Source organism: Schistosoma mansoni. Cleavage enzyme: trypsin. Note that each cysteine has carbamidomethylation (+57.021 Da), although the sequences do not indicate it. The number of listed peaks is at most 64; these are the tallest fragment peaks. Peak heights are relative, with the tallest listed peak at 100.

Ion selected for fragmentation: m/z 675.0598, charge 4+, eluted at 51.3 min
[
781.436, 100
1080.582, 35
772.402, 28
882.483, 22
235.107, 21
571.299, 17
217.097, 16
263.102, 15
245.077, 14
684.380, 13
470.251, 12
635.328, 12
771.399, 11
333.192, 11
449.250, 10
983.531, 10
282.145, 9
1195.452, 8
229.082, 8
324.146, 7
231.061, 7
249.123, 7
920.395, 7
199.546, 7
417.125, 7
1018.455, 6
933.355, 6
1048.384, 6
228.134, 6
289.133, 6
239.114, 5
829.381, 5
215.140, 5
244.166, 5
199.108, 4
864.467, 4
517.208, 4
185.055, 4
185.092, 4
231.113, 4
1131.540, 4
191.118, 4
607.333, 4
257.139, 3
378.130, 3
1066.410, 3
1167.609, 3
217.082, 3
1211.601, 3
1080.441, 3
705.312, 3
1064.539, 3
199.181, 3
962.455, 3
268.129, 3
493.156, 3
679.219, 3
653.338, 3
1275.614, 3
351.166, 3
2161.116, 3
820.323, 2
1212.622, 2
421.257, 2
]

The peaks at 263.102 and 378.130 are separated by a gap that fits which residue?
Measured gap 115.028 versus residue mass 115.027: a match to aspartate (D).

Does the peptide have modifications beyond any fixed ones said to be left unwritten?
No modification to report.

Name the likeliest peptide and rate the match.
FDDDADCKVEFSTSPTTPLTHWK - 99%

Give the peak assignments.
{"internal SP": 185.092, "internal PT": 199.108, "internal LT": 215.140, "internal DD": 231.061, "a2": 235.107, "internal TH": 239.114, "b2": 263.102, "internal CK": 289.133, "internal HW": 324.146, "y2": 333.192, "b3": 378.130, "internal DDDA": 417.125, "internal PLTH": 449.250, "y3": 470.251, "b4": 493.156, "y4": 571.299, "internal PLTHW": 635.328, "b6": 679.219, "y5": 684.380, "y6": 781.436, "y7-H2O": 864.467, "y7": 882.483, "y8": 983.531, "b9": 1066.410, "y9": 1080.582, "y10": 1167.609, "b10": 1195.452}

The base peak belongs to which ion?
What appears at m/z 781.436 is y6, namely the last 6 residues (PLTHWK), charge 1+.

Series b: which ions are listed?
b2, b3, b4, b6, b9 and b10.

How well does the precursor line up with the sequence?
Error +1.4 ppm vs. calculated m/z 675.0589.